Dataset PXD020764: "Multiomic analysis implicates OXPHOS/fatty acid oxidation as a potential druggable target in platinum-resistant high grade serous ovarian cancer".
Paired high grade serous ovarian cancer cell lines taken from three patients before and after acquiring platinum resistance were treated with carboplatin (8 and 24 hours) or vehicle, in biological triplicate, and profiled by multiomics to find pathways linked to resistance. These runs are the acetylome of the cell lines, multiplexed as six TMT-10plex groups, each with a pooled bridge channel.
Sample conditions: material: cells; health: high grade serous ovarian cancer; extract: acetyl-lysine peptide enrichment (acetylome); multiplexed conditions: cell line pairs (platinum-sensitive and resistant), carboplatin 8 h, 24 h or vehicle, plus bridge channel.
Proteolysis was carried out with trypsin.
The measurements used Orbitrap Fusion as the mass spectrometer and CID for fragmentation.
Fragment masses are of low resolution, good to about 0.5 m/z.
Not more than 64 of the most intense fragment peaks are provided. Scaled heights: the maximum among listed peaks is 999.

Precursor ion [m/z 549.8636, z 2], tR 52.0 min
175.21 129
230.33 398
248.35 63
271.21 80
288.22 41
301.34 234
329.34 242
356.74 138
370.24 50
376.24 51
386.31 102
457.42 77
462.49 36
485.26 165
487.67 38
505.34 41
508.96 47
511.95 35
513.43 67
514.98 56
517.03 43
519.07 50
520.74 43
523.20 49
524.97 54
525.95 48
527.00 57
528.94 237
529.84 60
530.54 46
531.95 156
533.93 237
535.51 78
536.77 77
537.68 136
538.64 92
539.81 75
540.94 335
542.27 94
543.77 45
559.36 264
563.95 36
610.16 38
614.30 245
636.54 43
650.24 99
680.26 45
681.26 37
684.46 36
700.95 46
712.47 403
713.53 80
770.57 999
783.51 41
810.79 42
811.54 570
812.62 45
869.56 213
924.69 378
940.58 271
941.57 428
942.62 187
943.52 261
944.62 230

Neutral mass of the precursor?
Taking the proton mass 1.00728 off the m/z and then multiplying by 2 gives 1097.713 Da.

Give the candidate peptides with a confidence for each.
[TMT6plex]-VGVGK[Acetyl]VIR
Match probability: 99%

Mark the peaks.
175.21 is y1 +R, 288.22 is y2 +I, 614.30 is y5 +GK[Acetyl]V, 713.53 is y6 +V, 770.57 is y7 +G, 329.34 is b1 +[TMT6plex]-V, 386.31 is b2 +G, 485.26 is b3 +V, 542.27 is b4 +G, 712.47 is b5 +K[Acetyl], 356.74 is b5(2+), 811.54 is b6 +V, 924.69 is b7 +I, 271.21 is y2-NH3, 370.24 is y3-NH3, 301.34 is a1, 457.42 is a3, 684.46 is a5, 540.94 is precursor-H2O(2+), 812.62 is b6 iso1

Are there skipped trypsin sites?
No.

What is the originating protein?
Peptidyl-prolyl cis-trans isomerase FKBP3 (FKBP3, Q00688), residues 166 to 173.